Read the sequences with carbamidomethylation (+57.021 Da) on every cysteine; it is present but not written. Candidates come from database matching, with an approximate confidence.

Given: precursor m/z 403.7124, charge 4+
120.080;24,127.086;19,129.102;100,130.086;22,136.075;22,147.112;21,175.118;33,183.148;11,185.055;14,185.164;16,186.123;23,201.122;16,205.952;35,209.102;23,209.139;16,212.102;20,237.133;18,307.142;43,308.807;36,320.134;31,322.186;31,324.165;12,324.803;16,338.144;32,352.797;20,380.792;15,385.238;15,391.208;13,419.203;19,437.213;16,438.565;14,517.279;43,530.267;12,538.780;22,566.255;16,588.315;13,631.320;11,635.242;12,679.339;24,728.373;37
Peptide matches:
#1 VEAHVYGKPNPICK, probability 99%
Molecular formula: C72H114N20O20S; Theoretical neutral mass: 1610.8239 Da; Explained intensity: 49%; Bond coverage: 7 of 13; Protein match: Titin (Ttn, A2ASS6); Residues: 20707-20720; Organism: Mus musculus; Measured neutral mass: 1610.820 Da
Fragment assignments:
* 129.102 = y1-H2O
* 130.086 = y1-NH3
* 136.075 = imm(Y)
* 147.112 = y1
* 201.122 = a2
* 307.142 = y2
* 320.134 = internal-EAH-H2O
* 338.144 = internal-EAH
* 419.203 = b4-H2O
* 437.213 = b4
* 517.279 = y4
* 530.267 = y9-NH3^2+
* 538.780 = y9^2+
* 588.315 = y10^2+
* 631.320 = y5
* 728.373 = y6

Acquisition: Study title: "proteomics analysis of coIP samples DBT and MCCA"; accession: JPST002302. Taxonomy: Mus musculus. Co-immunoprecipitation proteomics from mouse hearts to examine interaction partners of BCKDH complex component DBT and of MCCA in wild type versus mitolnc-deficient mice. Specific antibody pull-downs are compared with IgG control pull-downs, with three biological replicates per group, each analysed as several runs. Sample details: genotype: wild type; treatment: anti-DBT antibody pull-down. Proteins were proteolysed with trypsin. For these measurements the instrument was Q Exactive and fragmentation was done by HCD.